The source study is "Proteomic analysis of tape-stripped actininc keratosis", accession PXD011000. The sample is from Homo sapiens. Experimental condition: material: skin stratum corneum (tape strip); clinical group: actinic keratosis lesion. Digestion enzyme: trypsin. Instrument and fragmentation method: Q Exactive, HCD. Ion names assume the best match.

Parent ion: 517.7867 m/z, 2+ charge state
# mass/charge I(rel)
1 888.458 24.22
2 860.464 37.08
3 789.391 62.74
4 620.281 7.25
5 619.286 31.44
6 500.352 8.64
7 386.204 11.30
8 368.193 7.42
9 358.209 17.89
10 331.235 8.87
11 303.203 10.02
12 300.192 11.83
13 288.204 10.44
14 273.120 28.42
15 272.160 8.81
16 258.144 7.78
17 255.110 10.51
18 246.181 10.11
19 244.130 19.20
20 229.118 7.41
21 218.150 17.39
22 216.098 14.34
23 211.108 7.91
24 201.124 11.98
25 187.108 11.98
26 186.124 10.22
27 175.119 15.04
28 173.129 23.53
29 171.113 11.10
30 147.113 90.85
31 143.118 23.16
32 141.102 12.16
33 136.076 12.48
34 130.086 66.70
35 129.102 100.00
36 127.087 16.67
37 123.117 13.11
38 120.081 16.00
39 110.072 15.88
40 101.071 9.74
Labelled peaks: 120.08 is imm. F, 129.10 is y1-H2O+, 130.09 is y1-NH3+, 147.11 is y1+, 246.18 is y2+, 303.20 is y3+, 619.29 is b4+, 789.39 is b6+, 860.46 is a7+, 888.46 is b7+
Best candidate: [Carbamidomethyl]-RFEELGVK
Estimated probability: 55%
Alternatives: RFEE[Carbamidomethyl]LGVK 5%; RFE[Carbamidomethyl]ELGVK 5%
Measured neutral mass: 1033.559 Da